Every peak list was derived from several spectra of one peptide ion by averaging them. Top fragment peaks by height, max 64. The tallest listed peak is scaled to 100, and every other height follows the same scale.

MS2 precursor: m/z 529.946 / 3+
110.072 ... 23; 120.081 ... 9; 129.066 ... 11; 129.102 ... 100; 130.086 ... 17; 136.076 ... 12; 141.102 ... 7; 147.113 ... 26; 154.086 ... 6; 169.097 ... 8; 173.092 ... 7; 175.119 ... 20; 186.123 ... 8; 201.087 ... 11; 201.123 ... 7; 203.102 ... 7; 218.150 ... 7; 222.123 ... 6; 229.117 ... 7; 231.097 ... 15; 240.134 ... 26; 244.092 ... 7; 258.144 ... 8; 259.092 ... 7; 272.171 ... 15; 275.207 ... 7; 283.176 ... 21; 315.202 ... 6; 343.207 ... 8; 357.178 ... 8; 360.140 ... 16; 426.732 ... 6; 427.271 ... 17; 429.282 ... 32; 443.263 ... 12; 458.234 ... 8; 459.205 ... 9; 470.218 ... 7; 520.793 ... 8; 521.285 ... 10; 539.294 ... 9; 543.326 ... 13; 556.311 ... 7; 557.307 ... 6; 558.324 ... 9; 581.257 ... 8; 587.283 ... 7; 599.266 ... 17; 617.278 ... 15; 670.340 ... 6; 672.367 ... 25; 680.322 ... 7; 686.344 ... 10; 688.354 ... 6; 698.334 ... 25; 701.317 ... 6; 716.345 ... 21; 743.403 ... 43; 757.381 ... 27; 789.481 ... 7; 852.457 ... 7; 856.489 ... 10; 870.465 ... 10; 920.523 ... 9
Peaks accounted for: y1-H2O = 129.102, y1-NH3 = 130.086, y1 = 147.113, b2-H2O = 240.134, b2 = 258.144, y2 = 275.207, internal PGK = 283.176, y3-NH3 = 315.202, y4 = 429.282, y5 = 543.326, y6 = 672.367, y7 = 743.403, y8 = 856.489
Best hit: EKTE[Oxidation]EVIAENPGKK
Confidence in the match: 0.99
Also possible: nothing close
Mods: oxidation on E4; Formula: C67H114N18O26; Share of listed intensity explained: 39%; Cleavages seen: 8 of 13

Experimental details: The sample material stems from Escherichia coli. Fragmentation type: HCD.